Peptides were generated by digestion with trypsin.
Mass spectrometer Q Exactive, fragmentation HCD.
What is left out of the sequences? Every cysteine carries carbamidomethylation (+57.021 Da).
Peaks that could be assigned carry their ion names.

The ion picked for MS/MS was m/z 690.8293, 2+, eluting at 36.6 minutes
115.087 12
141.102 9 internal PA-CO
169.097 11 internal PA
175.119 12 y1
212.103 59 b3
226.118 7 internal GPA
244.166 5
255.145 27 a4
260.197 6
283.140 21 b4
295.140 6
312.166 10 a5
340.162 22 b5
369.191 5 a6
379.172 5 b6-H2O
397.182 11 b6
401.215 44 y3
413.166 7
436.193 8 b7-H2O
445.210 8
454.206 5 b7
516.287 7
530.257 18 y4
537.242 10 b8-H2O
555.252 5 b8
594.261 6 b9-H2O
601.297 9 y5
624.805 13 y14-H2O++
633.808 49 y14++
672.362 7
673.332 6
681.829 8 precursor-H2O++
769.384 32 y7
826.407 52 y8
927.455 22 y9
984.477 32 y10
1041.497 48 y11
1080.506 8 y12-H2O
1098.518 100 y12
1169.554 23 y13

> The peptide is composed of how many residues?
Residue count: 16.

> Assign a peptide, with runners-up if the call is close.
GGPAGGGTGPAAEPER (very strong)

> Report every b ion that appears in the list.
b3, b4, b5, b6, b7 and b8.

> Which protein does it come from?
Ankyrin repeat domain 13C (ANKRD13C, A0A8V0ZXI8, Gallus gallus), residues 70 to 85.

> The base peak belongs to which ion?
m/z 1098.518 = y12; the last 12 residues (GGGTGPAAEPER), charge 1+.

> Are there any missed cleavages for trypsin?
No missed cleavages.